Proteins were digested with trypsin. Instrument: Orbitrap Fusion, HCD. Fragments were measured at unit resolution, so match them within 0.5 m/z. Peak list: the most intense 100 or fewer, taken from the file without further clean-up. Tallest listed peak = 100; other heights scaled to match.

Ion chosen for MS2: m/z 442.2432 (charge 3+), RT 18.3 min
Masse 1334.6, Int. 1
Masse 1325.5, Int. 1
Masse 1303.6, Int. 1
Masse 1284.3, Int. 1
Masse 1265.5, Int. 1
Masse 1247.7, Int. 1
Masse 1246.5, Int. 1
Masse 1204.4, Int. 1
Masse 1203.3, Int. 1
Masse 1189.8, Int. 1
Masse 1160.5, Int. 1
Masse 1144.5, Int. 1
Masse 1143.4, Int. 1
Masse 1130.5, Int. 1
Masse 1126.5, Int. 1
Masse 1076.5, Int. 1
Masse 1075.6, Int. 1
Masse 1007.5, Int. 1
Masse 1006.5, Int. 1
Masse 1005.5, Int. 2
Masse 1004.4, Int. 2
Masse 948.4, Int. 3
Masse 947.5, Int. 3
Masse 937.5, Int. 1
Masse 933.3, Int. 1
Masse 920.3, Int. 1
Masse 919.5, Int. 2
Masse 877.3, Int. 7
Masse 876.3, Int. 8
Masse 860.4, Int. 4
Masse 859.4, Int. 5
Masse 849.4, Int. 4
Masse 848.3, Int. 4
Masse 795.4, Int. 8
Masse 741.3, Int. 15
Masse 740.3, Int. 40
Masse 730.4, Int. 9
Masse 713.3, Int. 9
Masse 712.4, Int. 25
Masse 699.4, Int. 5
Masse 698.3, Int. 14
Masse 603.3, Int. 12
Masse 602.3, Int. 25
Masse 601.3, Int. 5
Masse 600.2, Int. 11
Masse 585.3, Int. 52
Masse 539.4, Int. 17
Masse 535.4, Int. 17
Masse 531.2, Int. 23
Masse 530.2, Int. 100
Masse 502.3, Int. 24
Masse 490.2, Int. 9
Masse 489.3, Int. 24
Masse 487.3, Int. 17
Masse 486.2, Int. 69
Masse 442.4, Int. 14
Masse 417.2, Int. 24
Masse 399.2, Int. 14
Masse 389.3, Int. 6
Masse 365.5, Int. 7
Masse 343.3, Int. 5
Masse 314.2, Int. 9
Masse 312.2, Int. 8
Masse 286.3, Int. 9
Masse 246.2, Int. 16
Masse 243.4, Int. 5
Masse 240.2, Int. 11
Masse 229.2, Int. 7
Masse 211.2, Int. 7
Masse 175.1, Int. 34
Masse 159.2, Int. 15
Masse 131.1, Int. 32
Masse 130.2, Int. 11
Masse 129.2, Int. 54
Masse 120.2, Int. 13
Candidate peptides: {"REMLPLVSSHR": "99%"}
Modifications: none; Elemental formula: C56H97N19O16S; Calculated mass: 1323.7081 Da; Precursor mass error: -0.3 ppm; Matched intensity: 59%; Bonds covered: 9 of 10; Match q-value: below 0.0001
Ion assignments:
175.1	y1
312.2	y2
399.2	y3
486.2	y4
585.3	y5
698.3	y6
795.4	y7
286.3	b2
417.2	b3
530.2	b4
314.2	b5++
740.3	b6
129.2	a1
502.3	a4
487.3	y4 13C
531.2	b4 13C
699.4	y6 13C
741.3	b6 13C